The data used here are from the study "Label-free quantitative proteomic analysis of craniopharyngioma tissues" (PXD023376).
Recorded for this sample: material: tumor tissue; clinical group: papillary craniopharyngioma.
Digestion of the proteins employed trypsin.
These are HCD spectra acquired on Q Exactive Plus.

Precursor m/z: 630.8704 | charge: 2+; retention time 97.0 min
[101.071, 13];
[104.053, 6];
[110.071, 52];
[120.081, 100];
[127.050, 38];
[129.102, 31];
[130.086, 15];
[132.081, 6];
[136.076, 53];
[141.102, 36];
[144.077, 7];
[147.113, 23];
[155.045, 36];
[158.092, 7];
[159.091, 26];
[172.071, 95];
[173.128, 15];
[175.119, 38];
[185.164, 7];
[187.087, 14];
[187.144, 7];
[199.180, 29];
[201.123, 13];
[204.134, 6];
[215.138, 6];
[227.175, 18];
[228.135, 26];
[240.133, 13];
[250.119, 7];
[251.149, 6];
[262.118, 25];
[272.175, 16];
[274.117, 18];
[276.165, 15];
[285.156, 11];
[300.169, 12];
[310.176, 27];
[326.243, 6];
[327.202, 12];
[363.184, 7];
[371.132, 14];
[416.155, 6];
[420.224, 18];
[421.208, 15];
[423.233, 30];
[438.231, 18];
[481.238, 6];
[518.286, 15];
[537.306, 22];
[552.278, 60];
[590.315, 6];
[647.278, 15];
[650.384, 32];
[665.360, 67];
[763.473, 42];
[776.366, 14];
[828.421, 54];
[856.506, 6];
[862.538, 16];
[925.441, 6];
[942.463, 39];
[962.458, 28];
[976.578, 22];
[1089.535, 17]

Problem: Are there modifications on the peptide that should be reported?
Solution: Nope.

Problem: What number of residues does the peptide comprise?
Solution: Residue count: 11.

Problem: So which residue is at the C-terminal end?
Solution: K, that is, lysine.

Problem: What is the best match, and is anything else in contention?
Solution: GNINVILVQYK
Confidence: secure

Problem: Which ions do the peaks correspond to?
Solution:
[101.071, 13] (immonium Q);
[104.053, 6] (none);
[110.071, 52] (none);
[120.081, 100] (none);
[127.050, 38] (none);
[129.102, 31] (y1-H2O);
[130.086, 15] (y1-NH3);
[132.081, 6] (none);
[136.076, 53] (immonium Y);
[141.102, 36] (none);
[144.077, 7] (a2);
[147.113, 23] (y1);
[155.045, 36] (b2-NH3);
[158.092, 7] (none);
[159.091, 26] (none);
[172.071, 95] (b2);
[173.128, 15] (none);
[175.119, 38] (none);
[185.164, 7] (none);
[187.087, 14] (none);
[187.144, 7] (none);
[199.180, 29] (none);
[201.123, 13] (none);
[204.134, 6] (none);
[215.138, 6] (none);
[227.175, 18] (none);
[228.135, 26] (none);
[240.133, 13] (none);
[250.119, 7] (none);
[251.149, 6] (none);
[262.118, 25] (none);
[272.175, 16] (none);
[274.117, 18] (none);
[276.165, 15] (none);
[285.156, 11] (b3);
[300.169, 12] (none);
[310.176, 27] (y2);
[326.243, 6] (internal VIL);
[327.202, 12] (internal INV);
[363.184, 7] (none);
[371.132, 14] (none);
[416.155, 6] (none);
[420.224, 18] (y3-H2O);
[421.208, 15] (y3-NH3);
[423.233, 30] (none);
[438.231, 18] (y3);
[481.238, 6] (b5-NH3);
[518.286, 15] (none);
[537.306, 22] (y4);
[552.278, 60] (none);
[590.315, 6] (none);
[647.278, 15] (none);
[650.384, 32] (y5);
[665.360, 67] (none);
[763.473, 42] (y6);
[776.366, 14] (none);
[828.421, 54] (none);
[856.506, 6] (none);
[862.538, 16] (y7);
[925.441, 6] (none);
[942.463, 39] (none);
[962.458, 28] (none);
[976.578, 22] (y8);
[1089.535, 17] (none)
Likely interfering peptide: GNFNYIEFTR/2 at m/z 630.80, with 175.119 is y1, 276.165 is y2, 423.233 is y3, 552.278 is y4, 665.360 is y5, 828.421 is y6, 942.463 is y7, 1089.535 is y8